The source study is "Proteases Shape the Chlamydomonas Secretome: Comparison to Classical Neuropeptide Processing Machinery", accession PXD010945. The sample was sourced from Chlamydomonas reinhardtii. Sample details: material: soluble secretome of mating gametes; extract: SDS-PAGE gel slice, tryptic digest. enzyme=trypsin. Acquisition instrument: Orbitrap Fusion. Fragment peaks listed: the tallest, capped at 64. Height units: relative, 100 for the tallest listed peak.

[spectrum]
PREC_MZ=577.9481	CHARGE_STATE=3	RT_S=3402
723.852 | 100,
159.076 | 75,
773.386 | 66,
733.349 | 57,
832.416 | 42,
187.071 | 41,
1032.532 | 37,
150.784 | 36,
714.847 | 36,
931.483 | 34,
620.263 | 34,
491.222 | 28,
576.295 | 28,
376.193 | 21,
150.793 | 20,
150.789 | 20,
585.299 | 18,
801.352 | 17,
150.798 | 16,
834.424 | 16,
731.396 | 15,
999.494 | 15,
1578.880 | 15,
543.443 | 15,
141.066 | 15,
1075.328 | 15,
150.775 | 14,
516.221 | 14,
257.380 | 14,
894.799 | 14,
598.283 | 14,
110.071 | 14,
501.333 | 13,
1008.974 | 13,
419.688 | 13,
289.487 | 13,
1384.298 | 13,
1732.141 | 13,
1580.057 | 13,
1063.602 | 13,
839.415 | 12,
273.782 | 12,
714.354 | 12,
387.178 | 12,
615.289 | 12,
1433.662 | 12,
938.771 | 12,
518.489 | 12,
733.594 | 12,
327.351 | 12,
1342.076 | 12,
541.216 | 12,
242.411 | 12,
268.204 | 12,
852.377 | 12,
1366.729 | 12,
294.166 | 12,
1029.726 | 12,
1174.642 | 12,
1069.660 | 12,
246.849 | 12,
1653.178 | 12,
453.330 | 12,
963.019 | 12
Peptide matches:
  DAVGGYHTVVIEDNSR | 99%
Elemental formula: C73H114N22O27; Precursor error: +0.1 ppm; Share of listed intensity explained: 51%; Cleavages seen: 10 of 15; Source protein: Glucosamine 6-phosphate N-acetyltransferase (CHLRE_12g560200v5, A8JHQ6); Neutral mass: 1730.822 Da
Assignments: 110.07: Imm-H; 159.08: a2; 187.07: b2; 376.19: y3; 491.22: y4; 576.30: y10-H2O++; 585.30: y10++; 620.26: y5; 714.85: y13-H2O++; 723.85: y13++; 733.35: y6; 773.39: y14++; 801.35: b8; 832.42: y7; 931.48: y8; 999.49: b10; 1032.53: y9